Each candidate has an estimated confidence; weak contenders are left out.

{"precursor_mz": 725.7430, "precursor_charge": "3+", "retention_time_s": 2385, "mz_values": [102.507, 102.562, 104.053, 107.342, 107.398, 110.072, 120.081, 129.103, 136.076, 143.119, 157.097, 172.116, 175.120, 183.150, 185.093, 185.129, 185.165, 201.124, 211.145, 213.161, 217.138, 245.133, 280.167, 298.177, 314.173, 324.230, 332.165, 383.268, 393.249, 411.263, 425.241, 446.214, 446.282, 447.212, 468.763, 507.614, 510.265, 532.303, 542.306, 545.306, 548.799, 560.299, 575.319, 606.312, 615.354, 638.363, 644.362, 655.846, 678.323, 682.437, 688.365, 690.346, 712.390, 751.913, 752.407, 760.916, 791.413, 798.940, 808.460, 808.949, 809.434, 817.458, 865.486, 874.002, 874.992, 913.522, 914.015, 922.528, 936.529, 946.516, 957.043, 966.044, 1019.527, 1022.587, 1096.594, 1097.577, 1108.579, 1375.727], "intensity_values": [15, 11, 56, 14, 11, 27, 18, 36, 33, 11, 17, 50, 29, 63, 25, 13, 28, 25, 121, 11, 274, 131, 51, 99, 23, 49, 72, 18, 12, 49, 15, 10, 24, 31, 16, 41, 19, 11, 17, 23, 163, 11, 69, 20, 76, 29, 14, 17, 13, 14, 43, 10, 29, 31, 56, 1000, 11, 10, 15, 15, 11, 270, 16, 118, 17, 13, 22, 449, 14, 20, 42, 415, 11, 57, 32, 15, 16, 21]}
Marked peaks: y1 at 175.12 | y5 at 575.32 | y6 at 690.35 | y9 at 1096.59 | y9^2 at 548.80 | y10^2 at 606.31 | y11^2 at 655.85 | y12^2 at 712.39 | y13^2 at 760.92 | y14^2 at 817.46 | y15^2 at 874.00 | y16^2 at 922.53 | y16^3 at 615.35 | y17^2 at 966.04 | y17^3 at 644.36 | y18^2 at 1022.59 | b2 at 245.13 | b3 at 332.17 | b5 at 542.31 | y13-H2O^2 at 751.91 | y13-NH3^2 at 752.41 | y14-H2O^2 at 808.46 | y14-NH3^2 at 808.95 | y16-H2O^2 at 913.52 | y16-NH3^2 at 914.02 | y17-H2O^2 at 957.04 | a2 at 217.14 | internal SP-CO at 157.10 | internal PL-CO at 183.15 | internal SP at 185.09 | internal LV-CO at 185.17 | internal LS at 201.12 | internal PL at 211.15 | internal LV at 213.16 | internal LSP-H2O at 280.17 | internal LSP at 298.18 | internal PLL at 324.23 | internal LSPL at 411.26 | internal PLVD at 425.24 | Imm-M at 104.05 | Imm-H at 110.07
Match: MLSPLLPLVDHLRDEGITR
Assignment confidence: 99%
PTMs: none
Elemental formula: C96H163N27O28S
Monoisotopic mass: 2174.1882 Da
Mass error: +8.7 ppm
Share of listed intensity explained: 85%
Backbone bonds with an ion: 13 of 18
Taxon: Nitratidesulfovibrio vulgaris
Order not fixed by the main ion series: H11-R13, E15-T18

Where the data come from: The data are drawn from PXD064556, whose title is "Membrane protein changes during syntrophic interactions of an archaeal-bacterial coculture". Species in the dataset: Nitratidesulfovibrio vulgaris str. Hildenborough and Methanococcus maripaludis S2. Conditions of this sample: material: whole cells; medium: CCMA medium, anaerobic, 37 °C; time: stationary phase. Digestion of the proteins employed trypsin. The instrument was Orbitrap Exploris 480, and the fragmentation method was HCD.